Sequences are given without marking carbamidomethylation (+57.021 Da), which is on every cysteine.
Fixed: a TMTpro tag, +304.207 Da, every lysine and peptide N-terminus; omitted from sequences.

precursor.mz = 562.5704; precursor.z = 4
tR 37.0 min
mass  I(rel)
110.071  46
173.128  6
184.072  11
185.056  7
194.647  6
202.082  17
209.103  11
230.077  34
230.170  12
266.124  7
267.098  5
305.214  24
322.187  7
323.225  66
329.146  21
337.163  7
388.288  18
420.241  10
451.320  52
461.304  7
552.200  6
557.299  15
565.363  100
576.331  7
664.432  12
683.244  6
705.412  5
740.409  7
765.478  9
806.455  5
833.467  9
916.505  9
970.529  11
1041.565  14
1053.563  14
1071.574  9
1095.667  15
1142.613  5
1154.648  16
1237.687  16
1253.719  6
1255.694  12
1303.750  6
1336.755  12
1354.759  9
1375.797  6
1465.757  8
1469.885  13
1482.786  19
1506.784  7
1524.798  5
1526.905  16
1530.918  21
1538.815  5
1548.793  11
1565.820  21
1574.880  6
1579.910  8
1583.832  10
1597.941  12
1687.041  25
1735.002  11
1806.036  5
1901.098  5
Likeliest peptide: NDVLAHQATVETVNK
P(correct): 90%
PTMs: only the fixed ones; Molecular formula: C85[13C]14H165N23[15N]4O31; Calculated monoisotopic mass: 2246.2516 Da; Backbone bonds with an ion: 4 of 14; Protein's organism: Rattus norvegicus; Observed mass: 2246.252 Da; Stretches of unproven order: N1-E11
Explained peaks: 110.071 -> immonium H; 305.214 -> cleaved tag; 322.187 -> LAH internal; 337.163 -> AHQ internal; 451.320 -> y1; 565.363 -> y2; 664.432 -> y3; 765.478 -> y4; 1465.757 -> b11-NH3; 1482.786 -> b11; 1565.820 -> b12-H2O; 1583.832 -> b12

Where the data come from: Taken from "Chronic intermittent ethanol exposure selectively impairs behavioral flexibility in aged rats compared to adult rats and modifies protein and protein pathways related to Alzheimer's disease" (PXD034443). The sample was sourced from Rattus norvegicus. The sample: material: hippocampus; time: young adult (8 weeks old at start); tmt mix: ethanol gavage and water gavage rats; fraction: 22. Digested with trypsin. Instrument of acquisition: Q Exactive HF.